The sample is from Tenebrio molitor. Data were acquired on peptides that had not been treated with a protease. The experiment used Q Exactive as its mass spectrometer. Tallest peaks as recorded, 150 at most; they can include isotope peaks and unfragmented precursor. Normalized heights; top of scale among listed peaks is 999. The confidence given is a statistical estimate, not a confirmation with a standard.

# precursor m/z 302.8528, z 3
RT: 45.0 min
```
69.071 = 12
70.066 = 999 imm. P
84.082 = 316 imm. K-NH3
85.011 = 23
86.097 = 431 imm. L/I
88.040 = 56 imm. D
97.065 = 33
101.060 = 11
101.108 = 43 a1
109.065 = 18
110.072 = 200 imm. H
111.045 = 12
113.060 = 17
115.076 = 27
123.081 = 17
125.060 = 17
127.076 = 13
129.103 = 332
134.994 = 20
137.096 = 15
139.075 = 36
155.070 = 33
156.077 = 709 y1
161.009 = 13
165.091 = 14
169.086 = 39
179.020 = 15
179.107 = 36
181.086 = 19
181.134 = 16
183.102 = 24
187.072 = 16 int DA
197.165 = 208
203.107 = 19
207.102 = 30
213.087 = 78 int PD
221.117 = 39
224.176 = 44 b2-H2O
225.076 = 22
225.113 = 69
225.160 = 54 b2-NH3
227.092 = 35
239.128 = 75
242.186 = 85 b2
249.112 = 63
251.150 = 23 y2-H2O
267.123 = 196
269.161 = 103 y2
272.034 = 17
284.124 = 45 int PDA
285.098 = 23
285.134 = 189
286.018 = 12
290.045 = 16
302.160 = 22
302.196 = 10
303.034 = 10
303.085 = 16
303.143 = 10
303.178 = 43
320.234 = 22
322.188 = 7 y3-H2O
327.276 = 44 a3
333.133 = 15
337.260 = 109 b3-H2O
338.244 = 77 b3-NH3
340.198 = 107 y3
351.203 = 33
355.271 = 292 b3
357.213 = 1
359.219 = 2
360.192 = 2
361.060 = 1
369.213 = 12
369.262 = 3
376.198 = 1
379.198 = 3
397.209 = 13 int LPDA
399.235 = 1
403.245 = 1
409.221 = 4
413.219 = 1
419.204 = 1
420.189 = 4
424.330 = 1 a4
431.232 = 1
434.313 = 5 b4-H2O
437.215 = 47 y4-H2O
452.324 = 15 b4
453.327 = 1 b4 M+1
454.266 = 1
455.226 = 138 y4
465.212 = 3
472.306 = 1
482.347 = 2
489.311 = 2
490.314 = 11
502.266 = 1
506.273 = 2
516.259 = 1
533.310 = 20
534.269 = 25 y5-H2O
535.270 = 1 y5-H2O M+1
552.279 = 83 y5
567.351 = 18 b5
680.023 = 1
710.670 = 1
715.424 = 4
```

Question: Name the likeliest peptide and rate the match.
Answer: KLLPDALH, 0.99

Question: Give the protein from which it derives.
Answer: Chemosensory protein CSP9 mRNA (GEV33_003106, A0A0C5DMM7), residues 65 to 72.